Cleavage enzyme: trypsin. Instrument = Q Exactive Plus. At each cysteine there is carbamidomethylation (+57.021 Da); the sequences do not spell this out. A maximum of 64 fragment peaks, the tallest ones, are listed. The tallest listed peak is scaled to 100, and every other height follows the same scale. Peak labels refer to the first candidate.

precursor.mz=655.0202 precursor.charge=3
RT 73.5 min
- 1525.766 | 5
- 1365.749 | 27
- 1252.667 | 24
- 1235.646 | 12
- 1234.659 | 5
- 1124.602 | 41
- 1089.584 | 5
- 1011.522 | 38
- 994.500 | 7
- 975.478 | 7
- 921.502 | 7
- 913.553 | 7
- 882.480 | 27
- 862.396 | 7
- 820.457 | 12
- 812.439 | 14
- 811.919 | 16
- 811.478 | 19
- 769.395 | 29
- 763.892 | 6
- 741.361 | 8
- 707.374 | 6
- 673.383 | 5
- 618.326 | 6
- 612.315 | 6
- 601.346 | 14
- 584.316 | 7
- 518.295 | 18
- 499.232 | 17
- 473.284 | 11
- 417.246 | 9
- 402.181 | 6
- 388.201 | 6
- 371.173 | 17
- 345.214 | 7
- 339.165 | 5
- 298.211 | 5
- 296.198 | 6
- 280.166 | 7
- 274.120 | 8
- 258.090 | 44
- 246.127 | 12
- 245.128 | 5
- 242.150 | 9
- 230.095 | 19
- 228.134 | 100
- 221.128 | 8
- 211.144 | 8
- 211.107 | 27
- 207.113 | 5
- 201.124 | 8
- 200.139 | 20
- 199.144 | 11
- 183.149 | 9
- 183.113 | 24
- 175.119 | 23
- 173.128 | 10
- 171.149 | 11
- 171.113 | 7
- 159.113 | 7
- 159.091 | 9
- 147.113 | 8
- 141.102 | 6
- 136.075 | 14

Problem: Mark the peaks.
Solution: y1 = 175.119, y3 = 417.246, y4 = 518.295, y6 = 769.395, y7 = 882.480, y8 = 1011.522, y9 = 1124.602, y10 = 1252.667, y11 = 1365.749, y13++ = 811.919, b2 = 228.134, y8-NH3 = 994.500, y10-H2O = 1234.659, y10-NH3 = 1235.646, y10-NH3++ = 618.326, b2-NH3 = 211.107, a2 = 200.139, int(IP-CO) = 183.149, int(IP) = 211.144, int(PC-CO) = 230.095, int(LQ) = 242.150, int(CL-CO) = 246.127, int(PC) = 258.090, int(CL) = 274.120, int(IPC) = 371.173, int(CLQ) = 402.181, int(PCLQ) = 499.232, int(PCLQL) = 612.315, int(PCLQLE) = 741.361

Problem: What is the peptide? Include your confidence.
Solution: LNIPCLQLEINHTIER
Estimated confidence: almost certain, 99%